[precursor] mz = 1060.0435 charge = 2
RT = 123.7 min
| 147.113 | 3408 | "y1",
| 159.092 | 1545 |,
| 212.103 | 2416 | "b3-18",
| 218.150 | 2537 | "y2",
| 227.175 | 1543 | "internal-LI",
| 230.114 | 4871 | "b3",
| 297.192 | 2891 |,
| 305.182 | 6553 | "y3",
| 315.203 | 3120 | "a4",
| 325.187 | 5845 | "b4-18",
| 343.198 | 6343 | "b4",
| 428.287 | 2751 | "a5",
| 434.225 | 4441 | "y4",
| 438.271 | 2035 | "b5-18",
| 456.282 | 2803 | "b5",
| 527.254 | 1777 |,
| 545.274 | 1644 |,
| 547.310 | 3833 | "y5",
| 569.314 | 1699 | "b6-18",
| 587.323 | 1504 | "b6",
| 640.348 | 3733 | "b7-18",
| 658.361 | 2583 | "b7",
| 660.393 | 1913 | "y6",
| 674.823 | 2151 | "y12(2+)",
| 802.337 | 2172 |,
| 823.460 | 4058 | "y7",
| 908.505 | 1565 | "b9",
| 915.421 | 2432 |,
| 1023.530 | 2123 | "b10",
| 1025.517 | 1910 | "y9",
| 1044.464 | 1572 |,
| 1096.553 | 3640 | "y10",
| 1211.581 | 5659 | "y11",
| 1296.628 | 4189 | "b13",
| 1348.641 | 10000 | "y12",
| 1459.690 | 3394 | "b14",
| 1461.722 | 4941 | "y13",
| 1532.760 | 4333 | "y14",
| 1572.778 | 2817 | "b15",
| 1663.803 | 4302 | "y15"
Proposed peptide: AGTLIMALHDASDYLLESAK (confident)
Calculated monoisotopic mass: 2118.0667 Da; Mass error: +2.7 ppm; Intensity explained: 89%; Bond coverage: 16 of 19; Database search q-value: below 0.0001; Measured neutral mass: 2118.072 Da; Order taken from the database: A1-T3, S12-D13

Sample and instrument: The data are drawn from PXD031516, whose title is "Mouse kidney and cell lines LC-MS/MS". Origin (species): Mus musculus. Conditions of this sample: genotype: wild type. Proteolysis was carried out with trypsin. The method of fragmentation was HCD.